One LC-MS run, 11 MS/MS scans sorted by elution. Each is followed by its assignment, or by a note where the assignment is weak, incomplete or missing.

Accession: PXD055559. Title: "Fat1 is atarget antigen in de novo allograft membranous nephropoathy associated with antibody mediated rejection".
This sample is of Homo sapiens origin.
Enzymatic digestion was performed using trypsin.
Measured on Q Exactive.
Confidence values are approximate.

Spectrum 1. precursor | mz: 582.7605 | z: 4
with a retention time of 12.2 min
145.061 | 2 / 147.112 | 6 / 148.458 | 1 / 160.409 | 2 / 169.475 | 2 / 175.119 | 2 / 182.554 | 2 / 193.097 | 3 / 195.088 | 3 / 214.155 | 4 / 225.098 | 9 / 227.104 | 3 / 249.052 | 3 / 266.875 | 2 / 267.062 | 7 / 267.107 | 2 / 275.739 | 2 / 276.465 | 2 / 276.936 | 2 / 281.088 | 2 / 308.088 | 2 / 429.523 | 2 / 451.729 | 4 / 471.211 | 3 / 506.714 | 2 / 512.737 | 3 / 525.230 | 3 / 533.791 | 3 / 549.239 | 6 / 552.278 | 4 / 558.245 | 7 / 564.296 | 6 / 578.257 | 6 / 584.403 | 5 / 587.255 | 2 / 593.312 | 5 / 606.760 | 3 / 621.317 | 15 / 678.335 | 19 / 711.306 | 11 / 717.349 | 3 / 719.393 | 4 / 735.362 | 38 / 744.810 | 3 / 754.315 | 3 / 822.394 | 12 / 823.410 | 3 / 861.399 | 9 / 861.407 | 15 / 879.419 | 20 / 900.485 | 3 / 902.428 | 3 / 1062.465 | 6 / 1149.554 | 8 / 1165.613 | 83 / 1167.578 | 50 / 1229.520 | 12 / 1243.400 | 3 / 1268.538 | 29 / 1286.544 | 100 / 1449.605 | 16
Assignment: HSSGGGSR[+14.0157]GGSSSGGGYGSGGGGSSSVK 35%
Annotation:
147.112 y1 +K
564.296 y6
621.317 y7 +G
678.335 y8 +G
735.362 y9 +G
822.394 y10 +S
879.419 y11 +G
225.098 b2 +HS
471.211 b11++
558.245 b13++ +SS
1229.520 b15 +GG
1286.544 b16 +G
429.523 b16+++
1449.605 b17 +Y
717.349 y9-H2O
861.407 y11-H2O
512.737 y12-H2O++
549.239 b13-H2O++
1268.538 b16-H2O
744.810 b18-H2O++
578.257 p-H2O++++
145.061 internal-SG

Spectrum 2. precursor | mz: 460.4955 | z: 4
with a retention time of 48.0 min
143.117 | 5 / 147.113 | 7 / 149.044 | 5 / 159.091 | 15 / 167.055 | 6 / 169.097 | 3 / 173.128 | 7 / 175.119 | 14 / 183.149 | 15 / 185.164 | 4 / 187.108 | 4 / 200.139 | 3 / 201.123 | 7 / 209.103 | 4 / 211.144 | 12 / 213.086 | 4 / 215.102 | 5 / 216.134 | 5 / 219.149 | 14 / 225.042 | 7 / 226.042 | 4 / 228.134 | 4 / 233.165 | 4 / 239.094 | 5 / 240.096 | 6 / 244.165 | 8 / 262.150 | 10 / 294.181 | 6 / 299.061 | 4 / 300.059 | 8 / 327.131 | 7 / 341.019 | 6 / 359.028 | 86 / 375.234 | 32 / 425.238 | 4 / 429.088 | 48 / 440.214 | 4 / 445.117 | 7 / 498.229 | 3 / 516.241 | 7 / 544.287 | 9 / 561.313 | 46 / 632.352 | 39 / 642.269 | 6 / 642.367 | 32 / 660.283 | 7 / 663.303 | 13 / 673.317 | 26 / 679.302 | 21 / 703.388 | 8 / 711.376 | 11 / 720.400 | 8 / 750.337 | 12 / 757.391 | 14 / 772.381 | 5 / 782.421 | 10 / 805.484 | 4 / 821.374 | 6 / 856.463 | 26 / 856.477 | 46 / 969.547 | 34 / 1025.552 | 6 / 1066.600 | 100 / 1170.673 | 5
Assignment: ETNLDSLPLVDTHSK[+14.0157]R 35%
Annotation:
175.119 y1 +R
642.367 y5
757.391 y6 +D
856.463 y7 +V
969.547 y8 +L
1066.600 y9 +P
660.283 b6
213.086 b2-H2O
327.131 b3-H2O
440.214 b4-H2O
642.269 b6-H2O
425.238 internal-PLVD

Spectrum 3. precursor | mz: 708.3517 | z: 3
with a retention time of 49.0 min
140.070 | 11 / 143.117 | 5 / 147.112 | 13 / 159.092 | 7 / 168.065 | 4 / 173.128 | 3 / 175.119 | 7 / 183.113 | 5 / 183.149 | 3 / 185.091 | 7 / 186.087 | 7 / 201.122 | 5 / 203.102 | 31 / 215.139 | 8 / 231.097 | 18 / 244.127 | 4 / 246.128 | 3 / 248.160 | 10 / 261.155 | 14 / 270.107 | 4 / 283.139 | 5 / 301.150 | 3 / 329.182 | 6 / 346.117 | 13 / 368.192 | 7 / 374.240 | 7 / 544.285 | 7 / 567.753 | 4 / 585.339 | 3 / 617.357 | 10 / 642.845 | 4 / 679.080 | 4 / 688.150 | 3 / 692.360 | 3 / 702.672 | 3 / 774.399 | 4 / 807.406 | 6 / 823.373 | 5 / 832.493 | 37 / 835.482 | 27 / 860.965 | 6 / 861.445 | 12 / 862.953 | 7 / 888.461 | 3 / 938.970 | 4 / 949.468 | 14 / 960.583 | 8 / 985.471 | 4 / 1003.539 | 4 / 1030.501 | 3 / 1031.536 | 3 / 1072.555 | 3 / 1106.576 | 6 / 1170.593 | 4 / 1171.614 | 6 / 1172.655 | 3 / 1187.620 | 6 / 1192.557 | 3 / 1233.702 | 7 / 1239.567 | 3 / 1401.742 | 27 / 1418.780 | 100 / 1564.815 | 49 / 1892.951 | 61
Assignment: TEGDGVYTLNNEK[+14.0157]QWINK 30%; alternatively TEGDGVYTLNNE[+14.0157]KQWINK 5%
The fragments leave the site open.
Annotation (best match):
147.112 y1 +K
261.155 y2 +N
374.240 y3 +I
1187.620 y9
1401.742 y11 +TL
1564.815 y12 +Y
860.965 y14++ +GV
1892.951 y16 +GD
231.097 b2 +TE
244.127 y2-NH3
1170.593 y9-NH3
692.360 y11-H2O++
774.399 y12-NH3++
270.107 b3-H2O
203.102 a2
702.672 p-NH3+++
329.182 internal-TLN
159.092 immonium W

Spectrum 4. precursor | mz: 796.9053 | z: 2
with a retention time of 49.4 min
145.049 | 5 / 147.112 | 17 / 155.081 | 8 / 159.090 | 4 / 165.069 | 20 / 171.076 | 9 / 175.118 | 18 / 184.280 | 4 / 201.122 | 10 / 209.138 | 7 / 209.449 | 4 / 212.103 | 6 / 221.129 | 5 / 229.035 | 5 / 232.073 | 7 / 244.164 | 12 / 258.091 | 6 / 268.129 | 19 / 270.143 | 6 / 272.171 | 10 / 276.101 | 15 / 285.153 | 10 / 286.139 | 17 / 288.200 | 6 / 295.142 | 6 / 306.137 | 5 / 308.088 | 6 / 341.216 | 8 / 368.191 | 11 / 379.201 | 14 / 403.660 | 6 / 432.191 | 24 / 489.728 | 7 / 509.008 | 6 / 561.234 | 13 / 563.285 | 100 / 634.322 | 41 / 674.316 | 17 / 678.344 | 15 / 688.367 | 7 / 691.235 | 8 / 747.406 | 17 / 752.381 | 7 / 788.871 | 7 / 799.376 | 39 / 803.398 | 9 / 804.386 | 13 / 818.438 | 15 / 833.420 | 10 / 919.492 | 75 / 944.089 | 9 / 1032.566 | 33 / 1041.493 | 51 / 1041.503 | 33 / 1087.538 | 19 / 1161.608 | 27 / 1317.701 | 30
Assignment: M[+15.9949]QK[+27.9949]EITALAPSTMK 90%
Mods: oxidation on M1 and formylation on K3
Precursor mass error: +0.7 ppm
Cleavages seen: 10 of 13
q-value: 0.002
Annotation:
147.112 y1 +K
379.201 y3 +TM
563.285 y5 +PS
634.322 y6 +A
747.406 y7 +L
818.438 y8 +A
919.492 y9 +T
1032.566 y10 +I
1161.608 y11 +E
1317.701 y12 +K[+27.9949]
276.101 b2 +M[+15.9949]Q
432.191 b3 +K[+27.9949]
561.234 b4 +E
674.316 b5 +I
212.103 b2-CH4SO
258.091 b2-H2O
368.191 b3-CH4SO
268.129 internal-K[+27.9949]E-H2O
285.153 internal-QK[+27.9949]
286.139 internal-K[+27.9949]E

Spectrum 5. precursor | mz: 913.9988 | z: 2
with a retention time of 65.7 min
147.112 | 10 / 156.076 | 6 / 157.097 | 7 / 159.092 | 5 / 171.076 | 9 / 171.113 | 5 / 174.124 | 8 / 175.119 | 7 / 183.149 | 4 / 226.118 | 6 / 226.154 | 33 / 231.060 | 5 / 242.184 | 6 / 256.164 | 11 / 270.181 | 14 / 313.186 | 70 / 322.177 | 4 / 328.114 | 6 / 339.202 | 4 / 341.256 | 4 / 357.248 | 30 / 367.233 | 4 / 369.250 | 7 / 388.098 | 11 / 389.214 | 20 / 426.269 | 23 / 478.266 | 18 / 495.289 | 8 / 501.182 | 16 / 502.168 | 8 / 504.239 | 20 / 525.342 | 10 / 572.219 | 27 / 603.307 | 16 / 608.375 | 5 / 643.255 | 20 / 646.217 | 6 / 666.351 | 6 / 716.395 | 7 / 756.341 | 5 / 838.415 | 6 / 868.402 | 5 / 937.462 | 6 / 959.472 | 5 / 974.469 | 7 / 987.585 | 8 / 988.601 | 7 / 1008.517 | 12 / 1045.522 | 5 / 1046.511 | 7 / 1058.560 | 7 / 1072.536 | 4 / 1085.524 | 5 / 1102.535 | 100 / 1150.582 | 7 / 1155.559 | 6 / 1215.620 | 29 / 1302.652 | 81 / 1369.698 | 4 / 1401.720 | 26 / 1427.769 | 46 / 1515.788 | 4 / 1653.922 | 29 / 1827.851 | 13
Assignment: GVK[+27.9949]LVSIGAEEIVDGNAK 90%
Mods: formylation on K3
Precursor mass error: +2.5 ppm
Cleavages seen: 13 of 17
Organism: Homo sapiens
Annotation:
147.112 y1 +K
389.214 y4 +GNA
504.239 y5 +D
603.307 y6 +V
716.395 y7 +I
974.469 y9 +EE
1045.522 y10 +A
1102.535 y11 +G
1215.620 y12 +I
1302.652 y13 +S
1401.720 y14 +V
157.097 b2 +GV
313.186 b3 +K[+27.9949]
426.269 b4 +L
525.342 b5 +V
171.113 internal-IG
242.184 internal-K[+27.9949]L-CO
256.164 internal-VK[+27.9949]
270.181 internal-K[+27.9949]L
369.250 internal-VK[+27.9949]L

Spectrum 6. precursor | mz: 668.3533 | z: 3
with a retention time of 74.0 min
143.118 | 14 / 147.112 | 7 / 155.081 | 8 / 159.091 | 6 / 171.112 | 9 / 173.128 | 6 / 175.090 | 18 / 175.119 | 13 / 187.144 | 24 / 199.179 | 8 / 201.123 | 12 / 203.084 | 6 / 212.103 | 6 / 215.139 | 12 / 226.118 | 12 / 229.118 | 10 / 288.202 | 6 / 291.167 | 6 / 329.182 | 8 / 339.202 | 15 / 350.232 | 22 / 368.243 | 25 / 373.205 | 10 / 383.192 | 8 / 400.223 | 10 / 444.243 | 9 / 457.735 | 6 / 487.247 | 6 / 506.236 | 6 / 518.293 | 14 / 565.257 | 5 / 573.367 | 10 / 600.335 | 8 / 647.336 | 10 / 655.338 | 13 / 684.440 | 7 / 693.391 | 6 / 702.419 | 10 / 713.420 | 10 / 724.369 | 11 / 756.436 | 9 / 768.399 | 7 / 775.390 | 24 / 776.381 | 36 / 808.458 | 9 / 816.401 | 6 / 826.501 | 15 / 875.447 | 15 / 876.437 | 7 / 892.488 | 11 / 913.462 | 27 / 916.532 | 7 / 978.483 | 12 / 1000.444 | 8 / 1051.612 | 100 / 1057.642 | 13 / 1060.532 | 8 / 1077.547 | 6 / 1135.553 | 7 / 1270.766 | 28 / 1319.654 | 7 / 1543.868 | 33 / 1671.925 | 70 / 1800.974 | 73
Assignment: AMEGAGTDEK[+14.0157]ALIEILATR 30%; alternatively GTVAAPSVFIFPPSDEQLK 25%; alternatively AMEGAGTDE[+14.0157]KALIEILATR 5%
Annotation (best match):
175.119 y1 +R
573.367 y5
702.419 y6 +E
1270.766 y11
693.391 y12++ +D
1543.868 y14 +GT
1671.925 y16 +GA
1800.974 y17 +E
203.084 b2 +AM
892.488 y17-NH3++
175.090 a2

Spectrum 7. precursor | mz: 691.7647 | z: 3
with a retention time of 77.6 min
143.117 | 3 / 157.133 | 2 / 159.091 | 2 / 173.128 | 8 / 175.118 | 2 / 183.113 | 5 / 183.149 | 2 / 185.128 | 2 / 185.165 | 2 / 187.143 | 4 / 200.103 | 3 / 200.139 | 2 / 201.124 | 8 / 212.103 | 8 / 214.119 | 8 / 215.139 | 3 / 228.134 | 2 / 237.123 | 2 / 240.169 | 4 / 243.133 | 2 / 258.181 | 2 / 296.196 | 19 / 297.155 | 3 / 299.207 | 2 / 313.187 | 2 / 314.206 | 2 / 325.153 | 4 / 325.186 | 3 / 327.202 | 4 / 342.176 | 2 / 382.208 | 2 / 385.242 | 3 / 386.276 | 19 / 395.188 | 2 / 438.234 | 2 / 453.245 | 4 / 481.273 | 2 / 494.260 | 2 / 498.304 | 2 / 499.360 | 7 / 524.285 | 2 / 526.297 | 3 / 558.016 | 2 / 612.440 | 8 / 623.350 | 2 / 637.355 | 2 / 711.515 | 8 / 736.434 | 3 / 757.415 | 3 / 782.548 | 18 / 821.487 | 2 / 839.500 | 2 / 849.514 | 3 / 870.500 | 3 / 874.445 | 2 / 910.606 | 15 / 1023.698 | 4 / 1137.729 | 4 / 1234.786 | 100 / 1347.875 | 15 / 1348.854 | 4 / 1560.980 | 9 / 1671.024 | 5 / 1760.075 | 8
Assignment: VTIAQGGVLPNIQAVLLPK[+14.0157]K 50%; alternatively VTIAQGGVLPNIQAVLLPKK[+14.0157] 40%
The fragments leave the site open.
Annotation (best match):
386.276 y3 +PK[+14.0157]K
499.360 y4 +L
612.440 y5 +L
711.515 y6 +V
782.548 y7 +A
910.606 y8 +Q
1023.698 y9 +I
1137.729 y10 +N
1234.786 y11 +P
1347.875 y12 +L
1560.980 y15 +GGV
1760.075 y17 +AQ
201.124 b2 +VT
314.206 b3 +I
385.242 b4 +A
839.500 b9
185.128 y3-NH3++
183.113 b2-H2O
296.196 b3-H2O
821.487 b9-H2O
173.128 a2
187.143 internal-TI-CO
200.103 internal-AQ
200.139 internal-NI-CO
212.103 internal-PN
214.119 internal-GGV
215.139 internal-TI
228.134 internal-NI
240.169 internal-PK[+14.0157]
313.187 internal-IAQ
325.186 internal-LPN
327.202 internal-GGVL
342.176 internal-QGGV
453.245 internal-PNIQ
524.285 internal-PNIQA
623.350 internal-PNIQAV

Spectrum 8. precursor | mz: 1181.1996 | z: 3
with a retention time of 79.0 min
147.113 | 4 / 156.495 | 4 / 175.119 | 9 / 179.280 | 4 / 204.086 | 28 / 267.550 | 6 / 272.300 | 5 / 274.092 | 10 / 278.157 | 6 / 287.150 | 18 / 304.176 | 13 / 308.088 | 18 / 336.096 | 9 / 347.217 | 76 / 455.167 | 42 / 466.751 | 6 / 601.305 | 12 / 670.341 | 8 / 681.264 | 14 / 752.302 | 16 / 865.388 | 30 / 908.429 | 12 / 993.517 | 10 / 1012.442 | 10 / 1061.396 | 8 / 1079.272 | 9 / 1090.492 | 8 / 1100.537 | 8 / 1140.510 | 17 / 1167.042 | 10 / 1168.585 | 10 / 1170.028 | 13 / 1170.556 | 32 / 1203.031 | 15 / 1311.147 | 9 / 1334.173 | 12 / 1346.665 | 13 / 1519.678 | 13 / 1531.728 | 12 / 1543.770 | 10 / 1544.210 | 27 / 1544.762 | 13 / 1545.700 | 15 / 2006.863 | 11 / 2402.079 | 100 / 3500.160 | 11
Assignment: FRC[+47.9847]PEALFQPSFLGM[+15.9949]ESC[+57.0215]GIHETTFNSIMK 25%; alternatively FRC[+47.9847]PEALFQP[+15.9949]SFLGMESC[+57.0215]GIHETTFNSIMK 10%
The fragments leave the site open.
Annotation (best match):
147.113 y1 +K
278.157 y2 +M
2402.079 y21
1544.210 y27++
304.176 b2 +FR
455.167 b3 +C[+47.9847]
681.264 b5 +PE
752.302 b6 +A
865.388 b7 +L
1140.510 b9 +FQ
287.150 b2-NH3

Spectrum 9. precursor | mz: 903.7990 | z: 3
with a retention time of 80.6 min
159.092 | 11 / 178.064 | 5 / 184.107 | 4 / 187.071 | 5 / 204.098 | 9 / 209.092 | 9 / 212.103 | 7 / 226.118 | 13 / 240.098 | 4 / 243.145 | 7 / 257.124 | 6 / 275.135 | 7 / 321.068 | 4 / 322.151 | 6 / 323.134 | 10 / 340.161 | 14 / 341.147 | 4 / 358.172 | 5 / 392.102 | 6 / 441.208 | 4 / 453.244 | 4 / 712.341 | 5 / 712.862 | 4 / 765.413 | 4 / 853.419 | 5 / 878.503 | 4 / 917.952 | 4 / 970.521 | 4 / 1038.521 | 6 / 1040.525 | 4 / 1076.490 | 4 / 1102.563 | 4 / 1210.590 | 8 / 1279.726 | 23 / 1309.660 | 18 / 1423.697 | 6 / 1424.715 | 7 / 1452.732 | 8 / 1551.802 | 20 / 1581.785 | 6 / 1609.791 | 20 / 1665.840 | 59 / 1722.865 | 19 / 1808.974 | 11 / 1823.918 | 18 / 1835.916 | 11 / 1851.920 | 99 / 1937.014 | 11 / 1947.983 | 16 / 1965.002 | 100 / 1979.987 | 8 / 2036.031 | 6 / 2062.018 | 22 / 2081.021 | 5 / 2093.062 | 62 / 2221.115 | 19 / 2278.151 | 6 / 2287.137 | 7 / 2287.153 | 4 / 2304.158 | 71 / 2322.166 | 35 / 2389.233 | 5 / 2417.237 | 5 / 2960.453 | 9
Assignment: NKPGVYTK[+28.0313]VC[+57.0215]NYVNWIQQTIAAN 70%
Annotation:
204.098 y2 +AN
275.135 y3 +A
243.145 b2 +NK
1452.732 b12
1551.802 b13 +V
1665.840 b14 +N
1851.920 b15 +W
1965.002 b16 +I
2093.062 b17 +Q
2221.115 b18 +Q
2322.166 b19 +T
187.071 y2-NH3
257.124 y3-H2O
226.118 b2-NH3
917.952 b15-NH3++
1947.983 b16-NH3
1038.521 b17-NH3++
2304.158 b19-H2O
2417.237 b20-H2O
1823.918 a15
1937.014 a16
340.161 internal-QQT-H2O
358.172 internal-QQT
159.092 immonium W

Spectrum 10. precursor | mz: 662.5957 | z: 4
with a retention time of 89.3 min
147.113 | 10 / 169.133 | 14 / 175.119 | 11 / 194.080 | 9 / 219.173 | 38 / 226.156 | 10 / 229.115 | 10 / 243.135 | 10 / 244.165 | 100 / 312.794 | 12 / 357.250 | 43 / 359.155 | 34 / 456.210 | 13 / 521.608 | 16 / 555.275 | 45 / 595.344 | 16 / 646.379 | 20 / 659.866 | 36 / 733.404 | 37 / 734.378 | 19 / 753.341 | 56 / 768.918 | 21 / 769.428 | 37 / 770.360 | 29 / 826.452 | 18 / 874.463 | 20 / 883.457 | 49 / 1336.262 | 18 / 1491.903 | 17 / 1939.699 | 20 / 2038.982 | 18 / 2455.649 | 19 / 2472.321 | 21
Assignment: KDDPVTNLNNAFEVAEK[+14.0157]YLDIPK 60%; alternatively KDDPVTNLNNAFEVAE[+14.0157]KYLDIPK 15%; alternatively KDDPVTNLNNAFEVAEKYLD[+14.0157]IPK 10%
The fragments leave the site open.
Organism: Homo sapiens
Annotation (best match):
147.113 y1 +K
244.165 y2 +P
357.250 y3 +I
595.344 y10++
659.866 y11++ +E
733.404 y12++ +F
768.918 y13++ +A
359.155 b3 +KDD
456.210 b4 +P
555.275 b5 +V
770.360 b7 +TN
883.457 b8 +L
226.156 y2-H2O
753.341 b7-NH3

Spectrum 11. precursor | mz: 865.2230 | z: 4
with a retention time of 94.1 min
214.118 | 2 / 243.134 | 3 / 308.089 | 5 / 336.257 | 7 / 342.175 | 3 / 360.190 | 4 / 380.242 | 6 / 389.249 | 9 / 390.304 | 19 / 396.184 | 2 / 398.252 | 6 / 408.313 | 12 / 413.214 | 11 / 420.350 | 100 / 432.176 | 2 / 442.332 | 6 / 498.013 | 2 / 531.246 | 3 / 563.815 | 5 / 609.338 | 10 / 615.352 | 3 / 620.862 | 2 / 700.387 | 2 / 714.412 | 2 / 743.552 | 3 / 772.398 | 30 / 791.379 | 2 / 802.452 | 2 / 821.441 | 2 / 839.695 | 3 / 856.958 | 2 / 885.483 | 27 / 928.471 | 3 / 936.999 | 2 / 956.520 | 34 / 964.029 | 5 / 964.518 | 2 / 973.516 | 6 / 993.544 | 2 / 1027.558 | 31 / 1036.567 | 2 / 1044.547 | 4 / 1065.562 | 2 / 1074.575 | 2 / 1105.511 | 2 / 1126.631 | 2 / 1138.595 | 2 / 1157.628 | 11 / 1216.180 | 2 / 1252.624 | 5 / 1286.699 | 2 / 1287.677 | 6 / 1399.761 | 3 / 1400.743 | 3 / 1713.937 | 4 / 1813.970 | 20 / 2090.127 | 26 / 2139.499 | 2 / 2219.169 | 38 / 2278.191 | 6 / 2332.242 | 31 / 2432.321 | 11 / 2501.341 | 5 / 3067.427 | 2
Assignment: [+57.0215]-VGAGAPVYLAAVLEYLTAEILELAGNAARDNKK 75%
Annotation:
389.249 y3 +NKK
802.452 y7
973.516 y9 +GN
1044.547 y10 +A
1157.628 y11 +L
1399.761 y13 +LE
700.387 y13++
821.441 y15++ +EI
856.958 y16++ +A
1813.970 y17 +T
964.029 y18++ +L
2090.127 y19 +Y
2219.169 y20 +E
2332.242 y21 +L
214.118 b2 +[+57.0215]-VG
342.175 b4 +AG
413.214 b5 +A
609.338 b7 +PV
772.398 b8 +Y
885.483 b9 +L
956.520 b10 +A
1027.558 b11 +A
1126.631 b12 +V
1036.567 y19-H2O++
243.134 internal-LE
360.190 internal-PVY
615.352 internal-PVYLAA